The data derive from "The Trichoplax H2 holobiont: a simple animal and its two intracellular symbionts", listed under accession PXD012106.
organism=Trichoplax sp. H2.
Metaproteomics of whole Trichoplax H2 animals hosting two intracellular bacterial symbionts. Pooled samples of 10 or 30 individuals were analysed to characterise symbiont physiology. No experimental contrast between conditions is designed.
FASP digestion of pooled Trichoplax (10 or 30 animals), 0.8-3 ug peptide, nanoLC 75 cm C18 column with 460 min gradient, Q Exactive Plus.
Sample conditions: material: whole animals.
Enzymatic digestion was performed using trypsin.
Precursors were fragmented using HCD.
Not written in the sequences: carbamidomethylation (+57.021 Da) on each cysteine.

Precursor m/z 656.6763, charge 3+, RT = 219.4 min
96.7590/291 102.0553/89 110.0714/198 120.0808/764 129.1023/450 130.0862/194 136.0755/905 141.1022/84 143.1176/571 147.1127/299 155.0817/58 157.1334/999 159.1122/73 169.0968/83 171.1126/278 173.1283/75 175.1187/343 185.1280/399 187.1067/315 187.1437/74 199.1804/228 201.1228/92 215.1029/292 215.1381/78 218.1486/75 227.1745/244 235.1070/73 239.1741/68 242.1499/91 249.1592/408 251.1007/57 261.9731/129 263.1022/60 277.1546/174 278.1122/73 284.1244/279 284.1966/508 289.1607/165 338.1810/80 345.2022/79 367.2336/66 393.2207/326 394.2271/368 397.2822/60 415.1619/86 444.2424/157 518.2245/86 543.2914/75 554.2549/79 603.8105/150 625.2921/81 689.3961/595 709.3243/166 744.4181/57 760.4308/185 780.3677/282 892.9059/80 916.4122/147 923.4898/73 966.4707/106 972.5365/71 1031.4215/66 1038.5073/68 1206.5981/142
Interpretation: GLILYSDPADYAPPGYKK, probability 99%
Mass error: +1.5 ppm; Cleavages seen: 8 of 17; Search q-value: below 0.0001; Protein: glutamate carboxypeptidase II (TRIADDRAFT_64334, B3SAI0); Order not fixed by the main ion series: G1-L2, Y5-D7, P8-D10, P13-K17
Ion assignments: 129.10 y1-H2O; 130.09 y1-NH3; 136.08 imm. Y; 143.12 a2; 147.11 y1; 171.11 b2; 284.12 internal DPA; 284.20 b3; 345.20 y6^2; 397.28 b4; 518.22 internal PADYA; 543.29 internal PPGYK; 603.81 y11^2; 689.40 y6; 760.43 y7; 923.49 y8